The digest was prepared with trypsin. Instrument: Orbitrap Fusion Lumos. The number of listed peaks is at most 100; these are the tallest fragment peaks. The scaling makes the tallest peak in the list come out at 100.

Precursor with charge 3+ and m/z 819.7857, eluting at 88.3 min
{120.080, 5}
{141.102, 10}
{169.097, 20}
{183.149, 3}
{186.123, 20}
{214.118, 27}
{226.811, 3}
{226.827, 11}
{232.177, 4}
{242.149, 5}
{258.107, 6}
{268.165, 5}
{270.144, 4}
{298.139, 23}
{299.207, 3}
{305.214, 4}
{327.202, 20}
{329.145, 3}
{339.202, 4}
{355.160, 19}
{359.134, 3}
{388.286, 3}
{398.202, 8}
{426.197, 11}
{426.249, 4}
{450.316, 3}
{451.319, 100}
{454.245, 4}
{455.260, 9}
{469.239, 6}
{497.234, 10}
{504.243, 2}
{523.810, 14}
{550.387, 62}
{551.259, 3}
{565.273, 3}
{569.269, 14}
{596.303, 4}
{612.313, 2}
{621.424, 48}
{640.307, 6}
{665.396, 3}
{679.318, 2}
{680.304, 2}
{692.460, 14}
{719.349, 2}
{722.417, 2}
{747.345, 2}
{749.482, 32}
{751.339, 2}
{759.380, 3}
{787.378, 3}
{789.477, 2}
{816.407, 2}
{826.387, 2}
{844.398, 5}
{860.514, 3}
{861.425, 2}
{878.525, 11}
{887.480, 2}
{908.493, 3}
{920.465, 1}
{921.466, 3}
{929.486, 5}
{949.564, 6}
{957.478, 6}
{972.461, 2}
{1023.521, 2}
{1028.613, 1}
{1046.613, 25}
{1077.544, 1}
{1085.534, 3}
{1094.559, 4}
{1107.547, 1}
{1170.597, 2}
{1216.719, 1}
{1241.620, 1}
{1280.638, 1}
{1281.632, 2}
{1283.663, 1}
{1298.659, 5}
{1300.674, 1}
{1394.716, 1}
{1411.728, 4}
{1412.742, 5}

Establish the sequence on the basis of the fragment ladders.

From precursor m/z 819.7857 and charge 3+, the neutral mass comes to 2456.335 Da.

y series, read from the C-terminus, beginning at water plus a proton (19.018):
y1 451.319: +432.301 = K(+304.21)
y2 550.387: +99.068 = V
y3 621.424: +71.037 = A
y4 692.460: +71.036 = A
y5 749.482: +57.022 = G
y6 878.525: +129.043 = E
y7 949.564: +71.039 = A
y8 1046.613: +97.049 = P
y10 1216.719: +170.106 = possibly A + V, or G + L/I
From the last y ion to the intact peptide (MH+): 1240.62 = an open gap

b series, N-terminal residue first, counted from a proton (1.007):
b2 214.118: +213.111 = possibly G + R, or N + V
b3 327.202: +113.084 = L/I
b4 455.260: +128.058 = Q
b6 665.396: +210.136 = possibly L/I + P
b7 722.417: +57.021 = G
b8 908.493: +186.076 = W
b9 1023.521: +115.028 = D
b10 1094.559: +71.038 = A
b11 1241.620: +147.061 = F
b12 1298.659: +57.039 = G
b13 1411.728: +113.069 = L/I

Putting the steps together: (213.111 Da)LQ(210.136 Da)GWDAFGLPAEGAAVK(tmtpro). This is not a full sequence. Mass does not tell L from I, so L stands for either.

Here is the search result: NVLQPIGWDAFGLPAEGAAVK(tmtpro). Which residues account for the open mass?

213.111: NV, 213.111 by calculation
210.136: PI, 210.137 by calculation
Its calculated mass is 2456.339 Da, and the precursor gives 2456.335.

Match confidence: 99%
Peak assignments: [(120.080, "imm(F)"), (141.102, "int PA-CO"), (169.097, "int PA"), (186.123, "a2"), (214.118, "b2"), (242.149, "int LQ"), (258.107, "int AEG"), (268.165, "int PIG"), (298.139, "int PAE"), (299.207, "a3"), (305.214, "intact tag"), (327.202, "b3"), (329.145, "int AEGA"), (339.202, "int LQP"), (355.160, "int PAEG"), (359.134, "int GWD"), (426.197, "int PAEGA"), (451.319, "y1"), (454.245, "int PIGW"), (455.260, "b4"), (497.234, "int PAEGAA"), (523.810, "y8^2"), (550.387, "y2"), (569.269, "int PIGWD"), (621.424, "y3"), (640.307, "int PIGWDA"), (665.396, "b6"), (692.460, "y4"), (722.417, "b7"), (749.482, "y5"), (860.514, "y6-H2O"), (878.525, "y6"), (908.493, "b8"), (949.564, "y7"), (1023.521, "b9"), (1046.613, "y8"), (1094.559, "b10"), (1216.719, "y10"), (1241.620, "b11"), (1280.638, "b12-H2O"), (1281.632, "b12-NH3"), (1298.659, "b12"), (1394.716, "b13-NH3"), (1411.728, "b13"), (1412.742, "b13 M+1")]